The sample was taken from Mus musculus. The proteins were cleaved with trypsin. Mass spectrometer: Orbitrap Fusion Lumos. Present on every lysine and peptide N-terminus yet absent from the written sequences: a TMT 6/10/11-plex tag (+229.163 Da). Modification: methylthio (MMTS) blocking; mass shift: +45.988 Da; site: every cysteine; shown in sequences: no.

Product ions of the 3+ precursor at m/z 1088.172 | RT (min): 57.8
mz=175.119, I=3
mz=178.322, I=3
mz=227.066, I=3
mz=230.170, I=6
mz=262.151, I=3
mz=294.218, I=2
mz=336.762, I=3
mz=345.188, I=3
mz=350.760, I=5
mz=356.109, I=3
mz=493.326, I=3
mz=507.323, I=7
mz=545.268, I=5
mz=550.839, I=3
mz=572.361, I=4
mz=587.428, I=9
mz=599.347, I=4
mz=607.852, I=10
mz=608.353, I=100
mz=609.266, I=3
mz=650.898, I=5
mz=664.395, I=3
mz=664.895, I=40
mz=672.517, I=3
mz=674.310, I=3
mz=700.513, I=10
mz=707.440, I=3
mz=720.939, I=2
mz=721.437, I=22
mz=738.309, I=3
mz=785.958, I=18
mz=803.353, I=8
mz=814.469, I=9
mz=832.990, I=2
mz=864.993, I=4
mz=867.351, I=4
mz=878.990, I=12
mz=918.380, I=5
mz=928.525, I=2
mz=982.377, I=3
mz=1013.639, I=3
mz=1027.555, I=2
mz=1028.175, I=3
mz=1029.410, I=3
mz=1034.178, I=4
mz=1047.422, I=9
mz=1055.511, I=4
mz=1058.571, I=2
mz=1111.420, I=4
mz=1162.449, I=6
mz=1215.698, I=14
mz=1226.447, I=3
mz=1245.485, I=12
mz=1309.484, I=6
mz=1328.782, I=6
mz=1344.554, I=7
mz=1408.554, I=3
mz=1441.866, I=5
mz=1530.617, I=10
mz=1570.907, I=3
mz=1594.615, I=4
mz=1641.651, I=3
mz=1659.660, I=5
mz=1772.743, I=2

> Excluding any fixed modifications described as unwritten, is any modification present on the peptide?
Yes. What should be reported: phosphorylation on T14 and oxidation on M22.

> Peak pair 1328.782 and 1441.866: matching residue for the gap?
The gap is 113.084, which matches leucine or isoleucine (L/I), residue mass 113.084.

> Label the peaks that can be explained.
y(1)	175.119
tag ion	230.170
y(2)	262.151
b(1)++	294.218
y(3)-CH4SO	345.188
b(2)++	350.760
b(5)++	507.323
y(5)-CH4SO	545.268
b(6)++	550.839
b(1)	587.428
b(7)-H2O++	599.347
b(7)++	608.353
y(5)	609.266
b(8)++	664.895
a(2)	672.517
y(6)-CH4SO	674.310
b(2)	700.513
b(9)++	721.437
y(6)	738.309
b(10)++	785.958
y(7)-CH4SO	803.353
b(11)++	814.469
y(7)	867.351
b(12)++	878.990
y(8)-CH4SO	918.380
b(13)++	928.525
y(8)	982.377
b(5)	1013.639
b(15)-H3PO4++	1027.555
y(9)-CH4SO	1047.422
parent-H3PO4+++	1055.511
y(9)	1111.420
y(10)-CH4SO	1162.449
b(7)	1215.698
y(10)	1226.447
y(11)-H3PO4	1309.484
b(8)	1328.782
y(12)-H3PO4	1408.554
b(9)	1441.866
b(10)	1570.907
y(14)-H3PO4	1594.615

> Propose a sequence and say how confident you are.
* KLPSESDLLEGEVT[Phospho]DEDEEAEM[Oxidation]SR: 99%

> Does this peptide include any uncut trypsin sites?
Yes; the enzyme missed 1, after K1.

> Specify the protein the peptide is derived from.
Inactive phospholipase C-like protein 1 (Plcl1, Q3USB7), residues 544 to 567.

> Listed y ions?
y1, y2, y5, y6, y7, y8, y9 and y10.

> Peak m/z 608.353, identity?
m/z 608.353 corresponds to b(7)++, i.e. the first 7 residues (KLPSESD), charge 2+.